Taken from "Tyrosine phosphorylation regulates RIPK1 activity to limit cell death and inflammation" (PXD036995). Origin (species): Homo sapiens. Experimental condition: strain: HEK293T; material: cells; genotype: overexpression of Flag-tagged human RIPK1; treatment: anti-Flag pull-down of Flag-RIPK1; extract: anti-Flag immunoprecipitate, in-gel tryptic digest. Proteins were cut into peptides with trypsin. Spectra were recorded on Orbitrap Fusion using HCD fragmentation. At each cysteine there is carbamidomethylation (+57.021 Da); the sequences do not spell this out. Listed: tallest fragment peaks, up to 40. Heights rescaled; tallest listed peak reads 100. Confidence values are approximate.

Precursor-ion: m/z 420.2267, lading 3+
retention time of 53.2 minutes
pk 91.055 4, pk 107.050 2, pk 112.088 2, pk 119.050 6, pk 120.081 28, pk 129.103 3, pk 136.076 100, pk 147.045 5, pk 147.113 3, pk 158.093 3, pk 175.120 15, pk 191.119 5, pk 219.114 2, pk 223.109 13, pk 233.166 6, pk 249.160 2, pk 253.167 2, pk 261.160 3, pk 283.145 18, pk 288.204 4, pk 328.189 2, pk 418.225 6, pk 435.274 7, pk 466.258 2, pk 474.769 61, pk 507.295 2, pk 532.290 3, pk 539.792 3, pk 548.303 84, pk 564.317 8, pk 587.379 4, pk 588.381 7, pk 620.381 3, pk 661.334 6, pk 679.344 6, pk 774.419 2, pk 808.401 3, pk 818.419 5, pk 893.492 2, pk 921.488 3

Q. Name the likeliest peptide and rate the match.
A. YFIRDEFLR
Match confidence: near certain
Next best: none found

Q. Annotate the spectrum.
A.
- 112.088: immonium R-NH3
- 120.081: immonium F
- 136.076: immonium Y
- 158.093: y1-NH3
- 175.120: y1
- 233.166: internal FI-CO
- 261.160: internal FI
- 283.145: a2
- 288.204: y2
- 418.225: y6^2
- 435.274: y3
- 466.258: y7-NH3^2
- 474.769: y7^2
- 532.290: internal FIRD
- 539.792: y8-NH3^2
- 548.303: y8^2
- 564.317: y4
- 661.334: y5-H2O
- 679.344: y5
- 818.419: y6-NH3

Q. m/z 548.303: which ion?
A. The m/z 548.303 peak is y8^2, meaning the last 8 residues (FIRDEFLR), charge 2+.

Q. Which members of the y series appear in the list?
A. y1, y2, y3, y4, y5, y6, y7 and y8.

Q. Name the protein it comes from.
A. Guanine nucleotide-binding protein G(s) subunit alpha isoforms short (GNAS, P63092), residues 339 to 347.

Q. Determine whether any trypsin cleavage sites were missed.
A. 1, after R4.